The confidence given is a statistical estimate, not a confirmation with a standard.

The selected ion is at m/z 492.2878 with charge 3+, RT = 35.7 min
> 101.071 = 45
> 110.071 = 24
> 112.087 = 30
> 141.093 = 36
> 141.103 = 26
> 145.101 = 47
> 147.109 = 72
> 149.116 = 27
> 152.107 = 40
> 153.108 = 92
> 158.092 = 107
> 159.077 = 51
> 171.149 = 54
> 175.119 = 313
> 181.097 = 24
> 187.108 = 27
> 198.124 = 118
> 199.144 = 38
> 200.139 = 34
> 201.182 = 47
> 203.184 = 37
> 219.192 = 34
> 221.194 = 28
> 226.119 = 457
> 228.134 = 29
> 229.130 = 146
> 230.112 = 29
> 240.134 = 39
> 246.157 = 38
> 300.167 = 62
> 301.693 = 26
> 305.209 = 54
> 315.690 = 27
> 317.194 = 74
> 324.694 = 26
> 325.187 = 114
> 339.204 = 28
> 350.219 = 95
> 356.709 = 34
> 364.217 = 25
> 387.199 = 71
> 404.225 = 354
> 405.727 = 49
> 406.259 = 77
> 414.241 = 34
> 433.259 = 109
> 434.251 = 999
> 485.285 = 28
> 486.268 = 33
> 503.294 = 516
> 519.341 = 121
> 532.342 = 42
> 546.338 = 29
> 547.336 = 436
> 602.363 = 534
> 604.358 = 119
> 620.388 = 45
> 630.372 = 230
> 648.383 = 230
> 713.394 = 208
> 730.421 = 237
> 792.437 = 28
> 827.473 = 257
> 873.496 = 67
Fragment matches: imm(Q) = 101.07, imm(R-NH3) = 112.09, y1-NH3 = 158.09, int. SA = 159.08, int. VV-CO = 171.15, y1 = 175.12, int. VS = 187.11, int. PQ-CO = 198.12, int. VV = 199.14, int. QV-CO = 200.14, int. PQ = 226.12, int. QV = 228.13, y2-NH3 = 229.13, int. SAA = 230.11, y2 = 246.16, y3-NH3 = 300.17, y3 = 317.19, int. PQV = 325.19, y7-H2O^2 = 356.71, y4-NH3 = 387.20, y4 = 404.23, y8-NH3^2 = 405.73, a1 = 406.26, y8^2 = 414.24, b1 = 434.25, y5-H2O = 485.29, y5-NH3 = 486.27, y5 = 503.29, a2 = 519.34, b2 = 547.34, y6 = 602.36, a3 = 620.39, b3-H2O = 630.37, b3 = 648.38, y7-NH3 = 713.39, y7 = 730.42, y8 = 827.47, b5 = 873.50
Matches:
- (+304.21)-ELTPQVVSAAR	0.99
Calculated mass: 1473.8458 Da
Matched intensity: 84%
Backbone bonds with an ion: 10 of 10
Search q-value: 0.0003
Precursor neutral mass: 1473.842 Da

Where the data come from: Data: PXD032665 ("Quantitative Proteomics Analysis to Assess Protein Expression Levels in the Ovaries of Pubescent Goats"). Derived from Capra hircus. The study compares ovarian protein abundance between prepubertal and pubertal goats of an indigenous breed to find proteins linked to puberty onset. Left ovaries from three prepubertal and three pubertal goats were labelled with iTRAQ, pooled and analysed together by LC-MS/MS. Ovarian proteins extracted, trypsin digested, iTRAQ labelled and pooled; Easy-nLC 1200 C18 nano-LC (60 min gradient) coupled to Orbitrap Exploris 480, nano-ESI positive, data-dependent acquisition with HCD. Enzyme used for proteolysis: trypsin.